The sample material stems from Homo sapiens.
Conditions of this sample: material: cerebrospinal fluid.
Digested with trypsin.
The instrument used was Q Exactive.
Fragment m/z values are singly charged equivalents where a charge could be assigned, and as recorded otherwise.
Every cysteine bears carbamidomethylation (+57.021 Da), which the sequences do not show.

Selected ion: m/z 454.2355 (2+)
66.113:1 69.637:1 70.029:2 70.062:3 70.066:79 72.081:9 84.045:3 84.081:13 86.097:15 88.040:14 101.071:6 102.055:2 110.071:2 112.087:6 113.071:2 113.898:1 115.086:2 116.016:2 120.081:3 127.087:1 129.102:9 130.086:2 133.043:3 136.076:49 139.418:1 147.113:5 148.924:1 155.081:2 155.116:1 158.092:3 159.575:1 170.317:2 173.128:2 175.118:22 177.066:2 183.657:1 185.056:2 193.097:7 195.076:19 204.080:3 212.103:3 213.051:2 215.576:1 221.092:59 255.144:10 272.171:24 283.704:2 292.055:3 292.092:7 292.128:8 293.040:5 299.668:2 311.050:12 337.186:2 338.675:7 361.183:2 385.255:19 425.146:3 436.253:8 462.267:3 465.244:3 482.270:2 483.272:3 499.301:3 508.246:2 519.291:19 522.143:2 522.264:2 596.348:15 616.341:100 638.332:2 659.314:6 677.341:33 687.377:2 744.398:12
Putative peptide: YGAPGSSLR
How sure: 99%
Other candidates: nothing close
Modifications: none
Formula: C39H62N12O13
Cleavages seen: 6 of 8
Organism: Homo sapiens
Order taken from the database: S6-L8
Fragment matches: y6 = 616.341 | imm. P = 70.066 | b2 = 221.092 | imm. Y = 136.076 | y1 = 175.118 | y5 = 519.291 | imm. L/I = 86.097 | y8 = 744.398 | b3 = 292.128 | a2 = 193.097 | imm. R-NH3 = 112.087 | y1-NH3 = 158.092 | y4 = 462.267 | int(PG) = 155.081 | y7 = 687.377 | y6-H2O^2 = 299.668 | int(PG-CO) = 127.087